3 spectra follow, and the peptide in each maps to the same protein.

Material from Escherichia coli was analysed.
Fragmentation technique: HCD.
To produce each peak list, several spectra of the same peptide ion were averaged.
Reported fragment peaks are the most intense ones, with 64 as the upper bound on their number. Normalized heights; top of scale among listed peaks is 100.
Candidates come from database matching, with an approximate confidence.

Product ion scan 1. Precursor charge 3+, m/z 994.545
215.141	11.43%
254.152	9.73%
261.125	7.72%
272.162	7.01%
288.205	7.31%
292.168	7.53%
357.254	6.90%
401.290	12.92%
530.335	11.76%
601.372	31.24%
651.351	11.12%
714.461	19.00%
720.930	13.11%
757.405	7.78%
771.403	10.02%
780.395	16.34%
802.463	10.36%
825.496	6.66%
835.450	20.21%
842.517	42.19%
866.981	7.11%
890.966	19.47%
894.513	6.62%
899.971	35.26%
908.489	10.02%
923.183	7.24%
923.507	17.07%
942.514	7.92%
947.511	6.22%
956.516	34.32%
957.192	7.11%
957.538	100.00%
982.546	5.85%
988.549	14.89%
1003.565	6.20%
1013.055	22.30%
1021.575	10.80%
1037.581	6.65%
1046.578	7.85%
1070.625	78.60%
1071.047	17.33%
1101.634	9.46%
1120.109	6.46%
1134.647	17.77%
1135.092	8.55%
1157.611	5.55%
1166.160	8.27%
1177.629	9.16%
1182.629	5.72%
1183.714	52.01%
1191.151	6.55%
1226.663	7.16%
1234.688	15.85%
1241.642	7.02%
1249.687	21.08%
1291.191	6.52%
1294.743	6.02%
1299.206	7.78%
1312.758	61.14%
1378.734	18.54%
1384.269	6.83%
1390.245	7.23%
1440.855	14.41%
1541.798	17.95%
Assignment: LTGLEHEKLLDEYKELLDQIAELLR (99%)
Fragment assignments:
957.538	y8
1070.625	y9
1312.758	y11
1183.714	y10
842.517	y7
899.971	b15 2+
956.516	b16 2+
601.372	y5
1013.055	b17 2+
1249.687	b11
835.450	b14 2+
890.966	b15-H2O 2+
714.461	y6
1378.734	b12
1541.798	b13
923.507	y23 3+ iso1
780.395	b7
1234.688	y20 2+
988.549	precursor-H2O 3+
1440.855	y12
720.930	y12 2+
401.290	y3
530.335	y4
215.141	b2
651.351	b6
1021.575	b9
802.463	y13 2+
771.403	b13 2+
908.489	b8
254.152	b3-H2O
1101.634	y18 2+
1166.160	y19 2+
1299.206	y21 2+
292.168	internal YK
288.205	y2
923.183	y23 3+
1226.663	b21 2+
866.981	y14 2+
272.162	b3
1384.269	y23 2+
825.496	y7-NH3
1037.581	y17 2+
1191.151	b20 2+
1291.191	b22 2+
947.511	b16-H2O 2+
1003.565	b9-H2O
1294.743	y11-H2O
1182.629	b20-NH3 2+

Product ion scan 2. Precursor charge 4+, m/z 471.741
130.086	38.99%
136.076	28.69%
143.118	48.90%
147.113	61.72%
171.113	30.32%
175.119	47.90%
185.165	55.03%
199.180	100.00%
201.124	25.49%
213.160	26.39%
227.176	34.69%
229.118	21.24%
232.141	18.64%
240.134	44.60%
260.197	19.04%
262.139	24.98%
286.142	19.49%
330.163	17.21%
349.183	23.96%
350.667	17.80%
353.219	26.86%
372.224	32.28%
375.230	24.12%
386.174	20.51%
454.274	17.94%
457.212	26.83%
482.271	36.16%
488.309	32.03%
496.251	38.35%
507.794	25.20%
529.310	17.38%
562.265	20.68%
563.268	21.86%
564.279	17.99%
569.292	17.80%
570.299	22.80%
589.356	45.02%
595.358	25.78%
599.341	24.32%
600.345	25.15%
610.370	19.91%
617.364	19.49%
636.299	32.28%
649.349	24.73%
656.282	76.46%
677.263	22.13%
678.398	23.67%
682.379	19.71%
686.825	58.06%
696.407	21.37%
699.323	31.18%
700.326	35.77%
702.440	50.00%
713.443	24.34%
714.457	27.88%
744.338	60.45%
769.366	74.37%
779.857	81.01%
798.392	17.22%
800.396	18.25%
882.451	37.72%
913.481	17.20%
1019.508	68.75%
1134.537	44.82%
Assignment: LLVAN(deam)THDHILC(cam)FSSR (99%)
Fragment assignments:
199.180	a2
779.857	y13 2+
656.282	y5
769.366	y6
1019.508	y8
744.338	y12 2+
686.825	y11 2+
175.119	y1
1134.537	y9
496.251	y4
882.451	y7
227.176	b2
636.299	y10 2+
349.183	y3
286.142	internal VAN(deam)

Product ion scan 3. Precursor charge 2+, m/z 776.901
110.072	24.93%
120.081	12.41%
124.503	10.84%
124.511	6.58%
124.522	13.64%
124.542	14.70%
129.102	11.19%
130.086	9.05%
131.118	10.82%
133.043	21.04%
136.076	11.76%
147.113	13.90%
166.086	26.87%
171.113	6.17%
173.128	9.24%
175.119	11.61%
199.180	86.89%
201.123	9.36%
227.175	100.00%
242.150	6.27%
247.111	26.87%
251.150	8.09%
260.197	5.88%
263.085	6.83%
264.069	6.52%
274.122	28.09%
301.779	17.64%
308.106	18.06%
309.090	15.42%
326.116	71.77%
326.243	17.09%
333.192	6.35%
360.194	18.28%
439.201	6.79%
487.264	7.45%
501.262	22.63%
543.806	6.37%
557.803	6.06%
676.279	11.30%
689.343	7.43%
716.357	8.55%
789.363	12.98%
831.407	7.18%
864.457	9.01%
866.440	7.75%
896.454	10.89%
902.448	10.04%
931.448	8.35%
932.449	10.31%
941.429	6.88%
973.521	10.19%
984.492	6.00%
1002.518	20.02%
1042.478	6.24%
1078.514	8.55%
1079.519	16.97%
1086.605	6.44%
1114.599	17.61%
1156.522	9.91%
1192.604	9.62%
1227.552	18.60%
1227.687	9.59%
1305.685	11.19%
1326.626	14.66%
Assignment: LLVANTHDHILC(cam)F (99%)
Fragment assignments:
227.175	b2
199.180	a2
326.116	y2
274.122	internal LC(cam)
166.086	y1
110.072	imm(H)
501.262	b9 2+
133.043	imm(C(cam))
1227.552	y10
308.106	y2-H2O
1114.599	b10
326.243	b3
1326.626	y11
120.081	imm(F)
1156.522	y9
1227.687	b11
864.457	b8
251.150	internal HI
689.343	y5
941.429	y7
439.201	y3
1086.605	a10
1042.478	y8
171.113	internal VA
557.803	b10 2+
984.492	b9-NH3

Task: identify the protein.
DNA gyrase subunit A (gyrA, P0AES4).

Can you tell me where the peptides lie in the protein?
LTGLEHEKLLDEYKELLDQIAELLR (466-490), LLVANTHDHILCF (581-593), LLVANTHDHILCFSSR (581-596).

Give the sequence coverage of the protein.
covered=41; length=875 residues; coverage=5%